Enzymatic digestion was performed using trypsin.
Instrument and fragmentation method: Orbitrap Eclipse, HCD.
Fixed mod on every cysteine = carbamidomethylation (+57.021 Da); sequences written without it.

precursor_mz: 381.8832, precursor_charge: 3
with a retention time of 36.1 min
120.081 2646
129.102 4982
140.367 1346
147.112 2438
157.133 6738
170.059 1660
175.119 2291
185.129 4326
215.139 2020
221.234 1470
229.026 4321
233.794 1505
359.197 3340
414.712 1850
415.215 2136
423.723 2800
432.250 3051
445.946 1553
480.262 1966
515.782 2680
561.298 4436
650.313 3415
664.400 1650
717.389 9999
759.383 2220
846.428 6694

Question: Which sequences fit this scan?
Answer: LALEGVEKER
Confidence: 0.99

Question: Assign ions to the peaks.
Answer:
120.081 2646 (none)
129.102 4982 (none)
140.367 1346 (none)
147.112 2438 (none)
157.133 6738 (a2)
170.059 1660 (none)
175.119 2291 (y1)
185.129 4326 (b2)
215.139 2020 (none)
221.234 1470 (none)
229.026 4321 (none)
233.794 1505 (none)
359.197 3340 (y6++)
414.712 1850 (y7-H2O++)
415.215 2136 (none)
423.723 2800 (y7++)
432.250 3051 (y3)
445.946 1553 (none)
480.262 1966 (y8++)
515.782 2680 (y9++)
561.298 4436 (y4)
650.313 3415 (none)
664.400 1650 (none)
717.389 9999 (y6)
759.383 2220 (none)
846.428 6694 (y7)

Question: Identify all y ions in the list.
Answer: y1, y3, y4, y6, y7, y8 and y9.

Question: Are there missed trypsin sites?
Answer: 1 (after K8).

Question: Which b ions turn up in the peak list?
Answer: b2.